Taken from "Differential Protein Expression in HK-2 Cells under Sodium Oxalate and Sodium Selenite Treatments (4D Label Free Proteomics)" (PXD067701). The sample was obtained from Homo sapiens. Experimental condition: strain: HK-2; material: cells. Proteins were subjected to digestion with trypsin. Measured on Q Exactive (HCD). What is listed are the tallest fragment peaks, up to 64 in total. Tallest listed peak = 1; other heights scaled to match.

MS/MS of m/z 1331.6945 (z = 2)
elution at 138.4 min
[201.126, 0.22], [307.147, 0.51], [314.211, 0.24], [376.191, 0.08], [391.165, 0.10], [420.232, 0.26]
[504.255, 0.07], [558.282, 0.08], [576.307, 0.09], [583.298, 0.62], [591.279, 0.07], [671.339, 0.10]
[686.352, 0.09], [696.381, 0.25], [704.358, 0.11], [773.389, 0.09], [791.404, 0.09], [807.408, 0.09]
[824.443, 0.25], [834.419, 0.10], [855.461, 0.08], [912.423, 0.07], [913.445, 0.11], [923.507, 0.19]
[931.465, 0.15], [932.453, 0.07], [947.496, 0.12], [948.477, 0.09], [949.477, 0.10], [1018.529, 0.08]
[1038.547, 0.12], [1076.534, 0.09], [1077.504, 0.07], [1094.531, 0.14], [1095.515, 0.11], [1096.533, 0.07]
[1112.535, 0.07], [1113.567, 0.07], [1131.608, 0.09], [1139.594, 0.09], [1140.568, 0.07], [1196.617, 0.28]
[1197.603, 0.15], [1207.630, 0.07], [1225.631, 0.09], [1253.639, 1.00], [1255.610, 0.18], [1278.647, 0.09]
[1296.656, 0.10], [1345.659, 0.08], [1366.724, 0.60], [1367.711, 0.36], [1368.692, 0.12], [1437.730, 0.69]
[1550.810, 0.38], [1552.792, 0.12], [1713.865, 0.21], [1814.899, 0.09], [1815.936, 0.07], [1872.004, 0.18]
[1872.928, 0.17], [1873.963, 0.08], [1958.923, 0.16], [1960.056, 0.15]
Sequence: SLIFDQSGTYLALGGTDVQIYIC(cam)K
Confidence in the match: 99%
Alternatives: none
PTMs: carbamidomethylation on C23
Elemental formula: C120H188N28O38S
Calculated monoisotopic mass: 2661.3360 Da
Error: +14.4 ppm
Share of listed intensity explained: 70%
Bond coverage: 19 of 23
Observed mass: 2661.374 Da
Stretches of unproven order: S1-L2, F4-D5, G8-T9, C23-K24
Fragment annotation:
201.126: b(2)+
307.147: y(2)+
314.211: b(3)+
376.191: internal IFD
391.165: internal FDQ
420.232: y(3)+
504.255: internal IFDQ
576.307: b(5)+
583.298: y(4)+
686.352: b(6)-H2O+
696.381: y(5)+
704.358: b(6)+
773.389: b(7)-H2O+
791.404: b(7)+
807.408: y(6)-NH3+
824.443: y(6)+
923.507: y(7)+
931.465: b(9)-H2O+
932.453: b(9)-NH3+
949.477: b(9)+
1038.547: y(8)+
1094.531: b(10)-H2O+
1095.515: b(10)-NH3+
1112.535: b(10)+
1139.594: y(9)+
1196.617: y(10)+
1207.630: b(11)-H2O+
1225.631: b(11)+
1253.639: y(11)+
1278.647: b(12)-H2O+
1296.656: b(12)+
1366.724: y(12)+
1437.730: y(13)+
1550.810: y(14)+
1872.004: y(17)+